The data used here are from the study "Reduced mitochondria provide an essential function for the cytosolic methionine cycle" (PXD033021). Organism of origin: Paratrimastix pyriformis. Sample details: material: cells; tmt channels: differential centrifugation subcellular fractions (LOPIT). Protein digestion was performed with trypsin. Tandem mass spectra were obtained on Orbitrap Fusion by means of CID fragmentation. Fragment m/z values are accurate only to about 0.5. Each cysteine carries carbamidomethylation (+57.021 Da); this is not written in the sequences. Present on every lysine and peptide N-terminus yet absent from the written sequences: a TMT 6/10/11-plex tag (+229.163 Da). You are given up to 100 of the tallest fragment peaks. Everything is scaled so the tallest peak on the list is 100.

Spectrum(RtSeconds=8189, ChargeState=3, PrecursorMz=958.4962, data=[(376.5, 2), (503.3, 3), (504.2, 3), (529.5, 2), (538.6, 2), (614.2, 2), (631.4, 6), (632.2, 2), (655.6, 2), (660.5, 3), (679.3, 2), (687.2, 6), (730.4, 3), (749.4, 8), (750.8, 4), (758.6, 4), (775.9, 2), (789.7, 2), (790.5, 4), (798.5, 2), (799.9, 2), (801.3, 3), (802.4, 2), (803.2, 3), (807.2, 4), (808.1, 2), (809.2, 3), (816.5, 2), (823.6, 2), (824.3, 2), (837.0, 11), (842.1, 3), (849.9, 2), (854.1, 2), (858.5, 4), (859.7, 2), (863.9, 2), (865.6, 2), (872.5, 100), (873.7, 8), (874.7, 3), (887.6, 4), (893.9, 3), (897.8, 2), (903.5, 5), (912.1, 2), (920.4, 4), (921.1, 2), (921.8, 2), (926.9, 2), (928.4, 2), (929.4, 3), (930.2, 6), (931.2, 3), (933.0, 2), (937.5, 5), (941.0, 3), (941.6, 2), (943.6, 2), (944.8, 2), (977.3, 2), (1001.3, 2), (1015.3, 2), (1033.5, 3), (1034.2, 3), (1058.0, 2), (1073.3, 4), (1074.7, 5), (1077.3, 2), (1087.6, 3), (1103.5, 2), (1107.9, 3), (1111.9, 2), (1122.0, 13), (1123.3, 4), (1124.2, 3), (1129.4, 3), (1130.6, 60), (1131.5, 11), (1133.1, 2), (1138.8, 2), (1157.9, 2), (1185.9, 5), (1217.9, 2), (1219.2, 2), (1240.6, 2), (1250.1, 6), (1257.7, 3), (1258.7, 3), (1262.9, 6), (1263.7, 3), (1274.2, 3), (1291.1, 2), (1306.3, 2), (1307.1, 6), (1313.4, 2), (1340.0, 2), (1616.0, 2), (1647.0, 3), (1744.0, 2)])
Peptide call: TATLAAEQDPPEFDTHIFRPLQF (confidence 99%)
Theoretical neutral mass: 2872.4598 Da
Bond coverage: 9 of 22
Source protein: Small nuclear ribonucleoprotein component (PAPYR_3939, A0ABQ8UKZ9)
Protein positions: 607-629
Taxon: Paratrimastix pyriformis
Precursor neutral mass: 2872.467 Da
Residues the ladder does not order: T1-T3, L4-A6, Q8-D9, P10-D14, T15-H16, P20-F23
What each peak is:
- 503.3: b3
- 504.2: y4
- 660.5: y5
- 758.6: b6
- 858.5: b14^2
- 872.5: y14^2
- 887.6: b7
- 920.4: y7
- 1034.2: b17^2
- 1130.6: b9
- 1131.5: b9 13C